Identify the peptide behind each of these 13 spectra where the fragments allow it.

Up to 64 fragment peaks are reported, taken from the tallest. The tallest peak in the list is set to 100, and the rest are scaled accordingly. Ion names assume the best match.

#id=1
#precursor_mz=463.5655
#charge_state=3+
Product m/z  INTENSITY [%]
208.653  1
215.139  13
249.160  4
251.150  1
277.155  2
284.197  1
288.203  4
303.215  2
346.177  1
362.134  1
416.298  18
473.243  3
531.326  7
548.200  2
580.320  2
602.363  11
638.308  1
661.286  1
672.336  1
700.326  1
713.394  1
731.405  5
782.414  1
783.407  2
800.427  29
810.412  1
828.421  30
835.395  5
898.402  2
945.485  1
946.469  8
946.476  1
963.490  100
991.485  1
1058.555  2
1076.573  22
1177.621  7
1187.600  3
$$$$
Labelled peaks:
303.22: y2 +RK
416.30: y3 +L
208.65: y3++
531.33: y4 +D
602.36: y5 +A
731.41: y6 +E
898.40: y7 +S(+79.97)
638.31: y10++ +TIY
215.14: b2 +LT
713.39: y6-H2O
800.43: y7-H3PO4
963.49: y8-H3PO4
1076.57: y9-H3PO4
1177.62: y10-H3PO4
249.16: IY-CO internal
277.16: IY internal
Putative peptide: LTIYS(+79.97)EADLRK (confidence 0.99)
Monoisotopic mass: 1387.6748 Da; Neutral mass: 1387.675 Da; Order taken from the database: I3-Y4, R10-K11

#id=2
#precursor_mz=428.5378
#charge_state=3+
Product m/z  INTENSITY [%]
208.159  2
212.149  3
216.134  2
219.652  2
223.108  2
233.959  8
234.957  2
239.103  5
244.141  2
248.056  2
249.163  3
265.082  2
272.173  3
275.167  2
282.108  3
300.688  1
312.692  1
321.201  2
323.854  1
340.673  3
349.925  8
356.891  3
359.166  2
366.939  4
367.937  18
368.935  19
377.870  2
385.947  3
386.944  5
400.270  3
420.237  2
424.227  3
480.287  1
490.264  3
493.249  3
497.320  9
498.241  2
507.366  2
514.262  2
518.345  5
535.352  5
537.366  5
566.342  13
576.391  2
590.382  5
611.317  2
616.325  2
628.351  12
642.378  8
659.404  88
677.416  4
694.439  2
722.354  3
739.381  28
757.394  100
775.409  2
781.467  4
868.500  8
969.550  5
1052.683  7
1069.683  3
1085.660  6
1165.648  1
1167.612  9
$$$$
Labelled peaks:
400.27: y3 +PRK
497.32: y4 +P
249.16: y4++
480.29: y4-NH3
566.34: y5-H3PO4
694.44: y6-H3PO4
781.47: y7-H3PO4
868.50: y8-H3PO4
969.55: y9-H3PO4
Putative peptide: ESTSSKS(+79.97)PPRK (confidence 0.85)
Monoisotopic mass: 1282.5918 Da; Neutral mass: 1282.592 Da; Order taken from the database: E1-S7, P9-K11

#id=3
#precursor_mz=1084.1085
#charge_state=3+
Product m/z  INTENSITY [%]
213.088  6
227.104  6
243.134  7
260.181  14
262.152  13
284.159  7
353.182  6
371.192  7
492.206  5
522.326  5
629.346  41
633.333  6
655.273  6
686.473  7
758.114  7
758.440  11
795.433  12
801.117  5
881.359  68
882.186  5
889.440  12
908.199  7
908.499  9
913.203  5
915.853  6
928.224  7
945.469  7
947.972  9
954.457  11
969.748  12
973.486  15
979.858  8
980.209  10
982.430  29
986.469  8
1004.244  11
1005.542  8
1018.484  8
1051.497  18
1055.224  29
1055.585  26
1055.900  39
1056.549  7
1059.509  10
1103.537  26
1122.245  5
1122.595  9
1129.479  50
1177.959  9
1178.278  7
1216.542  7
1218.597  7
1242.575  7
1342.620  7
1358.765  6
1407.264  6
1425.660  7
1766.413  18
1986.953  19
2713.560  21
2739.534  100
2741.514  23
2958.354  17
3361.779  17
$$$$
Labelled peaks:
262.15: y2 +SR
492.21: y4 +DD
655.27: y5 +Y
881.36: y7 +PE
982.43: y8 +T
1129.48: y9 +F
1242.58: y10 +I
284.16: b3 +SPV
371.19: b4 +S
353.18: b4-H2O
1425.66: b14-H3PO4
Putative peptide: SPVSFS(+79.97)PTDHSLSTS(+79.97)SGSSIFTPEYDDSR (confidence 0.10); else SPVSFS(+79.97)PTDHSLSTSS(+79.97)GSSIFTPEYDDSR (confidence 0.10); else SPVSFS(+79.97)PTDHSLSTSSGS(+79.97)SIFTPEYDDSR (confidence 0.10); else SPVSFS(+79.97)PTDHSLSTSSGSS(+79.97)IFTPEYDDSR (confidence 0.05)
Neutral mass: 3249.304 Da

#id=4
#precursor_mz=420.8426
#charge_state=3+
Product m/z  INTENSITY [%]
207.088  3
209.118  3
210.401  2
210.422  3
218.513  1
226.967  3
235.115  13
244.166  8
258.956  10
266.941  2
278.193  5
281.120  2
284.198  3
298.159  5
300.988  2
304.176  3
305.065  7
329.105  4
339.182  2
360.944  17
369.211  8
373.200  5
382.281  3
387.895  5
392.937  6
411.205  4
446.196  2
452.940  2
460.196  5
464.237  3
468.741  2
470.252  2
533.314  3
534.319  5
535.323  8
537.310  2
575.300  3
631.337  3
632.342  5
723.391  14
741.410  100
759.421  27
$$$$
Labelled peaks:
244.17: y2 +PK
470.25: y4 +PE
460.20: b8-H3PO4++
Putative peptide: RGSRS(+79.97)S(+79.97)PEPK (confidence 0.30); else RGS(+79.97)RSS(+79.97)PEPK (confidence 0.25)
Neutral mass: 1259.506 Da

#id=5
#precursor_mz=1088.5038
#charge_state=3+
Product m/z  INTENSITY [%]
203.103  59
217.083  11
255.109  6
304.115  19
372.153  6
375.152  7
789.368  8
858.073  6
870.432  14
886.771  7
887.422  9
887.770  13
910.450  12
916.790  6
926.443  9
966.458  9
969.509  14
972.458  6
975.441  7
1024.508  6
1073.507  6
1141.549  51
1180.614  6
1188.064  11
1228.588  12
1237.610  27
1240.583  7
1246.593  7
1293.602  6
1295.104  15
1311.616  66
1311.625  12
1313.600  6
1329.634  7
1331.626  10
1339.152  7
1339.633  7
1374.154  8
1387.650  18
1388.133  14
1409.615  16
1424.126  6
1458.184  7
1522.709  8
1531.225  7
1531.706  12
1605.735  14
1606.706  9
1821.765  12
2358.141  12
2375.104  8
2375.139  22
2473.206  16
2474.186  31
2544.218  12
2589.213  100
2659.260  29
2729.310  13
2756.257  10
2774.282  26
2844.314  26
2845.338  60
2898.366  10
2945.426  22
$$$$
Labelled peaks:
203.10: y2 +SP
870.43: b8
969.51: b9 +V
1141.55: b11 +GD
1228.59: b12 +S
1409.62: b13 +T(+79.97)
1605.74: b15 +PV
1821.77: b17 +SE
975.44: b18++ +K
1073.51: b20++ +PV
2375.10: b23 +SAA
1188.06: b23++
2474.19: b24 +V
1237.61: b24++
2589.21: b25 +D
1295.10: b25++
2774.28: b27 +AN
1387.65: b27++
2845.34: b28 +A
1531.23: b30++ +SE
1311.62: b13-H3PO4
926.44: b18-H3PO4++
966.46: b18-H2O++
1024.51: b20-H3PO4++
2756.26: b27-H2O
1374.15: b28-H3PO4++
1458.18: b29-NH3++
1522.71: b30-NH3++
217.08: SE internal
304.12: SES internal
372.15: DANA internal
375.15: ASES internal
Putative peptide: APTTVEDRVGDST(+79.97)PVSEKPVSAAVDANASESP (confidence 0.55); else APTTVEDRVGDSTPVS(+79.97)EKPVSAAVDANASESP (confidence 0.35)
Neutral mass: 3262.490 Da

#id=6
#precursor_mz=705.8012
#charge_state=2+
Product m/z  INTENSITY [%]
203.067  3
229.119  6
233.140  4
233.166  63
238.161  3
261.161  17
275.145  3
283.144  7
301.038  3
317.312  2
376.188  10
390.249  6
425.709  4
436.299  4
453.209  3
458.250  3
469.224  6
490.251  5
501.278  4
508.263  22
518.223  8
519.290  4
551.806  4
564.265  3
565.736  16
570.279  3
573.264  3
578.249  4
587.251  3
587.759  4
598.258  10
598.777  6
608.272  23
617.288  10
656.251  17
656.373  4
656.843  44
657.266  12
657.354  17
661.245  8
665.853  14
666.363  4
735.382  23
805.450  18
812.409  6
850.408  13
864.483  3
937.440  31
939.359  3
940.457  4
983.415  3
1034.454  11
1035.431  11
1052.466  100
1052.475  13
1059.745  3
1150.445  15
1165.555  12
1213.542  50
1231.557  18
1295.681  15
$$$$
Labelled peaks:
390.25: y3 +SKR
519.29: y4 +E
1035.43: y8
1150.45: y9 +D
261.16: b2 +FI
376.19: b3 +D
578.25: b5 +SD
501.28: y4-H2O
735.38: y6-H3PO4
850.41: y7-H3PO4
425.71: y7-H3PO4++
937.44: y8-H3PO4
469.22: y8-H3PO4++
1052.47: y9-H3PO4
1165.56: y10-H3PO4
233.17: a2
203.07: DS internal
229.12: ID internal
Putative peptide: FIDSDFS(+79.97)ESKR (confidence 0.98)
Monoisotopic mass: 1409.5864 Da; Neutral mass: 1409.588 Da; Order taken from the database: F1-I2, S4-D5, F6-S7, S9-R11

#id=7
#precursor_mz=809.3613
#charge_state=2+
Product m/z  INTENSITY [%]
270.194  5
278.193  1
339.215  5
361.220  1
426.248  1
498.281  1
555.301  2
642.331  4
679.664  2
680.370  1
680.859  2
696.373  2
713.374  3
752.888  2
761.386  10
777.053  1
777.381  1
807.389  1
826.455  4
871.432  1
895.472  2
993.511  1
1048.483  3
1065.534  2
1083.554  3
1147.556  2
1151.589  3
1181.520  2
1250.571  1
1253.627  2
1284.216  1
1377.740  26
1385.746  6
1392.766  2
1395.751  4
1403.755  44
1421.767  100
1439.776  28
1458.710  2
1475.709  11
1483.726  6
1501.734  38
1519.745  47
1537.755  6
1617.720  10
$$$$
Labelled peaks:
361.22: y3 +SVR
498.28: y4 +H
555.30: y5 +G
642.33: y6 +S
713.37: y7 +A
826.46: y8 +L
1181.52: y11 +STS(+79.97)
270.19: b2 +RL
895.47: y9-H3PO4
1083.55: y11-H3PO4
1250.57: y12-H3PO4
339.22: b3-H3PO4
426.25: b4-H3PO4
807.39: b7-H3PO4
1617.72: parent
Putative peptide: RLS(+79.97)STS(+79.97)LASGHSVR (confidence 0.70); else RLS(+79.97)ST(+79.97)SLASGHSVR (confidence 0.15)
Neutral mass: 1616.708 Da

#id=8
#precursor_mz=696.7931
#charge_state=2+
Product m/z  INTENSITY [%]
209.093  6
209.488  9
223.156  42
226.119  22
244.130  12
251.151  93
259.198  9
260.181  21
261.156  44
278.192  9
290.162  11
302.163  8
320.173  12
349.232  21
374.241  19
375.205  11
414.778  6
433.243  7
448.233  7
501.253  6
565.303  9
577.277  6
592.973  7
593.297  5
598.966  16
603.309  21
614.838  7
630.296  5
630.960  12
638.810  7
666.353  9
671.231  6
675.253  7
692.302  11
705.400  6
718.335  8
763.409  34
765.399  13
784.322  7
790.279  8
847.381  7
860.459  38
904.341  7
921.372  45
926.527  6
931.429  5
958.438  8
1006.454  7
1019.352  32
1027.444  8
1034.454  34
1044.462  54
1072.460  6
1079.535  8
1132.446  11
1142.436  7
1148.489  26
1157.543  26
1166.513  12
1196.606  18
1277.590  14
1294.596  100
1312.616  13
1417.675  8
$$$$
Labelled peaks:
261.16: y2 +NK
374.24: y3 +L
603.31: y5 +ND
302.16: y5++
718.34: y6 +D
847.38: y7 +E
1142.44: y9 +S(+79.97)Q
251.15: b2 +HL
675.25: b5 +S(+79.97)QE
790.28: b6 +D
1019.35: b8 +ND
1132.45: b9 +L
244.13: y2-NH3
1044.46: y9-H3PO4
1157.54: y10-H3PO4
320.17: b3-H3PO4
448.23: b4-H3PO4
577.28: b5-H3PO4
692.30: b6-H3PO4
921.37: b8-H3PO4
1034.45: b9-H3PO4
1148.49: b10-H3PO4
223.16: a2
Putative peptide: HLS(+79.97)QEDNDLNK (confidence 0.99)
Monoisotopic mass: 1391.5718 Da; Neutral mass: 1391.572 Da; Order taken from the database: H1-L2, S3-Q4, N7-D8, N10-K11

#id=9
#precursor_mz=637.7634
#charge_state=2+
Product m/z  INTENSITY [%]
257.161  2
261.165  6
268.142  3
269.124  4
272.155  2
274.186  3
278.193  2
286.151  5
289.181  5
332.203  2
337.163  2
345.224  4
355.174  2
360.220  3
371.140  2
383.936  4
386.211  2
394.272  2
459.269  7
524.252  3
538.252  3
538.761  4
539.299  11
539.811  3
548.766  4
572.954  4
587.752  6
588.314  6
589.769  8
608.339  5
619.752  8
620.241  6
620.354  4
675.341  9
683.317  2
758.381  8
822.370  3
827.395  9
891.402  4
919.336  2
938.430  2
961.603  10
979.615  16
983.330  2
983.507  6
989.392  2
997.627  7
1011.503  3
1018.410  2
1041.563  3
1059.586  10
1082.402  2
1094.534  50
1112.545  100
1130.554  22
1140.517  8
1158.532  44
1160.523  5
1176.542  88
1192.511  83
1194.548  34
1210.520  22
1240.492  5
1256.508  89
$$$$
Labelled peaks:
274.19: y2 +VR
345.22: y3 +A
459.27: y4 +N
588.31: y5 +E
675.34: y6 +S
822.37: y7 +M(+15.99)
989.39: y8 +S(+79.97)
286.15: b2 +ER
257.16: y2-NH3
758.38: y7-CH4SO
891.40: y8-H3PO4
524.25: y9-H3PO4++
268.14: b2-H2O
269.12: b2-NH3
355.17: b3-H3PO4
983.33: b8-H2O
1082.40: b9-H2O
Putative peptide: ERS(+79.97)M(+15.99)SENAVR (confidence 0.90)
Monoisotopic mass: 1273.5122 Da; Neutral mass: 1273.512 Da; Order taken from the database: E1-R2, V9-R10

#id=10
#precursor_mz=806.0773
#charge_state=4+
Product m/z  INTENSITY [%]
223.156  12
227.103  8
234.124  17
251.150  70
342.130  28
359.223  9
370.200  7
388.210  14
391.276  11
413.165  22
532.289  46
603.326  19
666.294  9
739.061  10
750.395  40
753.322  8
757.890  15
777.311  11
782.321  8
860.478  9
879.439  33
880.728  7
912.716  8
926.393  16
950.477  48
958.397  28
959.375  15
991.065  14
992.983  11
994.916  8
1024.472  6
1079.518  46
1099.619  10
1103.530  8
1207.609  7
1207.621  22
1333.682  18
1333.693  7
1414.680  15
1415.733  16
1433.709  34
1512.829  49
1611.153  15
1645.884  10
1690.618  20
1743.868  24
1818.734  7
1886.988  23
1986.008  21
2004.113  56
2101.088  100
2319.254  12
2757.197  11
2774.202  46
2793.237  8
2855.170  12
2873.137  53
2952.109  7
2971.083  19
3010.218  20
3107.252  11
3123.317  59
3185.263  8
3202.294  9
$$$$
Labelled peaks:
532.29: y4
603.33: y5 +A
750.40: y6 +F
879.44: y7 +E
950.48: y8 +A
1079.52: y9 +E
1207.61: y10 +K
1433.71: y12 +PE
994.92: y17++
991.07: y24+++
251.15: b2 +LH
388.21: b3 +H
666.29: b5 +YD
3010.22: y25-H3PO4
370.20: b3-H2O
1690.62: b14-H3PO4
223.16: a2
1611.15: parent++
Putative peptide: LHHYDERS(+79.97)DGESDS(+79.97)PEKEAEFAPYPR (confidence 0.55); else LHHYDERS(+79.97)DGES(+79.97)DSPEKEAEFAPYPR (confidence 0.20); else LHHYDERSDGES(+79.97)DS(+79.97)PEKEAEFAPYPR (confidence 0.20)
Neutral mass: 3220.280 Da

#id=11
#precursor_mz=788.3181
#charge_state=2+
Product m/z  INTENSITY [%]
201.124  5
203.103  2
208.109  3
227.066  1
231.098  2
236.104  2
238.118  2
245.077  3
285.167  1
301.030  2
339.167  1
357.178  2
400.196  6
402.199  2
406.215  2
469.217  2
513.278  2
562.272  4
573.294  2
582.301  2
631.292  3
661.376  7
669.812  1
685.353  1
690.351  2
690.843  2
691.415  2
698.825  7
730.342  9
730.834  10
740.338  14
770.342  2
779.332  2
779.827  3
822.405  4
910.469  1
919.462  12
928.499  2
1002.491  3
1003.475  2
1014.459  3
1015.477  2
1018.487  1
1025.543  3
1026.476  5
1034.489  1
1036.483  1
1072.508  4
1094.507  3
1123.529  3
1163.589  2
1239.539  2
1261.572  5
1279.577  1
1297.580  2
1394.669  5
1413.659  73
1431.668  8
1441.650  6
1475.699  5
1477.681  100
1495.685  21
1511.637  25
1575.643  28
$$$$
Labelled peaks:
285.17: b2 +RQ
400.20: b3 +D
469.22: b4-H3PO4
Putative peptide: RQDS(+79.97)MEALQM(+15.99)DR (confidence 0.50); else RQDS(+79.97)M(+15.99)EALQMDR (confidence 0.35)
Neutral mass: 1574.622 Da

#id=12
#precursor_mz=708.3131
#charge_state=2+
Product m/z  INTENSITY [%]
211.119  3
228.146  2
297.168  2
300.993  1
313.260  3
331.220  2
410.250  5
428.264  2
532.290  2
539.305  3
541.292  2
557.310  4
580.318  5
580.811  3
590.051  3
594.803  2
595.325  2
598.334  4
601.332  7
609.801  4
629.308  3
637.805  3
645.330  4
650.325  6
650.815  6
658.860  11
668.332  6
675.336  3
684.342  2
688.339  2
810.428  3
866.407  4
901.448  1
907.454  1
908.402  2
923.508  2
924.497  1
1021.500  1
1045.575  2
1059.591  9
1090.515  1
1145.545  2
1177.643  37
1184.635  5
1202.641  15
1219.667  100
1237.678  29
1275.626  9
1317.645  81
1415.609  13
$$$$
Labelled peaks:
331.22: y2 +RR
908.40: y7
228.15: b2 +AR
539.31: y4-H2O
810.43: y7-H3PO4
923.51: y8-H3PO4
1090.52: y9-H3PO4
211.12: b2-NH3
297.17: b3-H3PO4
410.25: b4-H3PO4
Putative peptide: ARS(+79.97)LPSS(+79.97)PERR (confidence 0.75); else ARS(+79.97)LPS(+79.97)SPERR (confidence 0.15)
Neutral mass: 1414.612 Da

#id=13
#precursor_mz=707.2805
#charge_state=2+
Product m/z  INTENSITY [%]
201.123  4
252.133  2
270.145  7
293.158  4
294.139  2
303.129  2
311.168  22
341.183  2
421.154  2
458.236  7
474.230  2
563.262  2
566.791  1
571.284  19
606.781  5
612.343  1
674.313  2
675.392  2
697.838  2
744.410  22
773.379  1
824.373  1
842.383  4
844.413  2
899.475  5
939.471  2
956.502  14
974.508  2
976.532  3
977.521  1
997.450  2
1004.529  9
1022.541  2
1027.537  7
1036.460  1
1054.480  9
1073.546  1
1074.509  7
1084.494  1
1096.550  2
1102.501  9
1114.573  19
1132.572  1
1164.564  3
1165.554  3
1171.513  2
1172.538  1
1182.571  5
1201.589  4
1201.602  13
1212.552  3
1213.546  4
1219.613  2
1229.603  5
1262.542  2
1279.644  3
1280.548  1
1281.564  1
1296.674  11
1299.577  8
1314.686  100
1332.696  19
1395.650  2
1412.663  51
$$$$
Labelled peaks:
458.24: y4
674.31: y6 +TD
773.38: y7 +V
844.41: y8 +A
1102.50: y10 +EE
1084.49: y10-H2O
1171.51: y11-H2O
Putative peptide: S(+79.97)GSEEAVTDPGER (confidence 0.60); else SGS(+79.97)EEAVTDPGER (confidence 0.30)
Neutral mass: 1412.546 Da

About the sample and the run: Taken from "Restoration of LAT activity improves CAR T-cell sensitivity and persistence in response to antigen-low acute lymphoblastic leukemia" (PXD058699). The material is from Homo sapiens. Proteins were subjected to digestion with trypsin. These spectra were measured on Q Exactive HF-X. Peaks come from MaxQuant's processed lists, in which most multiply charged fragments are given as 1+.